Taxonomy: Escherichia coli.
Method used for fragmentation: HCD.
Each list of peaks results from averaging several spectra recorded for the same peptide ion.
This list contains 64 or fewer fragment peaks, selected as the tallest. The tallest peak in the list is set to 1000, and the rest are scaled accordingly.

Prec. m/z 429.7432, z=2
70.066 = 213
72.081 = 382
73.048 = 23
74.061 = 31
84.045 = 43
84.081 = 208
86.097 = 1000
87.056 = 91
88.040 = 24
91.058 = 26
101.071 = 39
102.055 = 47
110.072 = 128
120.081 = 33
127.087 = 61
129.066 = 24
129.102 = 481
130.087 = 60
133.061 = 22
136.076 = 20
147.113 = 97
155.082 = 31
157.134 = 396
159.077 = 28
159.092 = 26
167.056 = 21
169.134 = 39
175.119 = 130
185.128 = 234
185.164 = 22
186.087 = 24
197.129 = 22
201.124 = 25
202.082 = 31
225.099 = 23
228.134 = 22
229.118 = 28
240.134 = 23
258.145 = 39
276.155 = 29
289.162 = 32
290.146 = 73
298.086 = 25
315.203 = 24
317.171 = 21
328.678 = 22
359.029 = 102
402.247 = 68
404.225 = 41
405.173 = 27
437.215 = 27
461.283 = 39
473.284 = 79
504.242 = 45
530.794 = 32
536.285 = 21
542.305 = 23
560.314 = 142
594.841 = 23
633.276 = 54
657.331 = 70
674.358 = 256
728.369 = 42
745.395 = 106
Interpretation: LANSALRN
Estimated confidence: secure, 99%
Chemical formula: C35H63N13O12; Calculated mass: 857.4719 Da; Matched intensity: 47%; Backbone bonds with an ion: 7 of 7; From protein: Serine/threonine transporter SstT (sstT, P0AGE4); Order not fixed by the main ion series: none
Matched peaks:
* 133.061 = y1
* 289.162 = y2
* 402.247 = y3
* 473.284 = y4
* 560.314 = y5
* 674.358 = y6
* 745.395 = y7
* 185.128 = b2
* 542.305 = y5-H2O
* 657.331 = y6-NH3
* 328.678 = y6-H2O(2+)
* 728.369 = y7-NH3
* 157.134 = a2
* 159.077 = int. SA
* 186.087 = int. AN
* 202.082 = int. NS
* 86.097 = Imm-L/I
* 87.056 = Imm-N